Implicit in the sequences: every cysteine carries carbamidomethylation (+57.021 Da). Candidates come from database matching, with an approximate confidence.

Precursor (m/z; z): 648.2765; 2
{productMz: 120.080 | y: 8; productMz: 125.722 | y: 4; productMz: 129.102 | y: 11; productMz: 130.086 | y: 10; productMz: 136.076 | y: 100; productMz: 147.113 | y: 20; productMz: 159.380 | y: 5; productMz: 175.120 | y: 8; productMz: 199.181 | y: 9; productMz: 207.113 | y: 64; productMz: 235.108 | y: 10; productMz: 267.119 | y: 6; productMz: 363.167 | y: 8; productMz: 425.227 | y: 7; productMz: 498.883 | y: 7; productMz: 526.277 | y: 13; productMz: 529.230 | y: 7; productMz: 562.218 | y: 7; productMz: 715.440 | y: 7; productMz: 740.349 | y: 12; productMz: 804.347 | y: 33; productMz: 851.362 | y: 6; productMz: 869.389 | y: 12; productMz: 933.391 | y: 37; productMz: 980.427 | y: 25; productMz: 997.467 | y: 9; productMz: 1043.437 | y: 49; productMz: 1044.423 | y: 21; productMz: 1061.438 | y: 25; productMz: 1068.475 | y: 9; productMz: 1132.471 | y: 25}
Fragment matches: 147.113 y1+, 425.227 y3+, 526.277 y4+, 804.347 y6+, 933.391 y7+, 1061.438 y8+, 235.108 b2+, 363.167 b3+, 129.102 y1-H2O+, 130.086 y1-NH3+, 740.349 y6-CH4SO+, 869.389 y7-CH4SO+, 1043.437 y8-H2O+, 1044.423 y8-NH3+, 207.113 a2+, 120.080 imm(F), 136.076 imm(Y)
First choice: YAQEMM(+15.99)TFMK
Assignment confidence: 60%
Alternatives: YAQEM(+15.99)MTFMK, probability 35%
Source protein: Mitochondrial inner membrane protein OXA1L (LOC113503518, A0A7E5WLX1)
Protein positions: 179-188
Protein's organism: Trichoplusia ni
Observed mass: 1294.538 Da

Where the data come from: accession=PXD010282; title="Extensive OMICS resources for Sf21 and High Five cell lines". The study's record names Spodoptera frugiperda and Trichoplusia ni. Sample details: strain: High Five; material: cells; extract: tryptic peptides, high pH reversed-phase prefractionated; method: MaxQuant Andromeda peak list, HCD FTMS. The digest was prepared with trypsin. Fragments with a clear isotope pattern were recalculated as singly charged ions.